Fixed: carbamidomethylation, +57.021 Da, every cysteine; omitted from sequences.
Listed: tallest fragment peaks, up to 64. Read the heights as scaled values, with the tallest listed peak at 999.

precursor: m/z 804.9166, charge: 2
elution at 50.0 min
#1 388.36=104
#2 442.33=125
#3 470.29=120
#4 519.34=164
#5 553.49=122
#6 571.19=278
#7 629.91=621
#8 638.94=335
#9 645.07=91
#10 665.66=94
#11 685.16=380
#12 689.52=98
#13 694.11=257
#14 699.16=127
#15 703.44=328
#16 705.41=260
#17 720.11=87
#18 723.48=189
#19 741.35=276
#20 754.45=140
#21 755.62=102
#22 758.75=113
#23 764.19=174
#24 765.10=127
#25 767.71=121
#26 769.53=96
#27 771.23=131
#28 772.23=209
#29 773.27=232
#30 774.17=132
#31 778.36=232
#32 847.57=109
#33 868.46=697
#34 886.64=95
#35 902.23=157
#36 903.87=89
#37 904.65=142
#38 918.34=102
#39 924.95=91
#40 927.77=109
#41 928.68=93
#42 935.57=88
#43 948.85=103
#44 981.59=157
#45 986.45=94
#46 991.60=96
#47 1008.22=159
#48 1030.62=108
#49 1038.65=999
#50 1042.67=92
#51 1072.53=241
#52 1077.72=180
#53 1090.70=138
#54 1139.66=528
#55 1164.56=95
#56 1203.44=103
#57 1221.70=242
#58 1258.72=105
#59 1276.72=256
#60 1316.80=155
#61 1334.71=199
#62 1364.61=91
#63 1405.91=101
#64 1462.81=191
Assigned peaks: 1038.65 y9, 868.46 y7, 629.91 y11-H2O++, 1139.66 y10, 638.94 y11++, 571.19 b5, 741.35 b7, 705.41 y6, 1276.72 y11, 1221.70 b11, 1072.53 b10-H2O, 1334.71 b12, 1462.81 b13, 519.34 y4, 981.59 y8, 1090.70 b10, 442.33 a4, 470.29 b4, 1258.72 y11-H2O, 388.36 y3, 991.60 b9
Proposed peptide: GFQHTGIYSVMIQK
Confidence: very strong
Mods: none | Elemental formula: C73H113N19O20S | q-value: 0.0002 | Order taken from the database: G1-Q3

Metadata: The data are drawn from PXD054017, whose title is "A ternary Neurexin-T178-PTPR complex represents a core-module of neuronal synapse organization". Species in the dataset: Mus musculus and Rattus norvegicus. Recorded for this sample: material: brain membrane fraction; treatment: affinity purification with anti-NRX1-3; method: Orbitrap Elite, CID top10. Digestion of the proteins employed trypsin. Dissociation method: CID. MS2 resolution: low (0.5 m/z tolerance).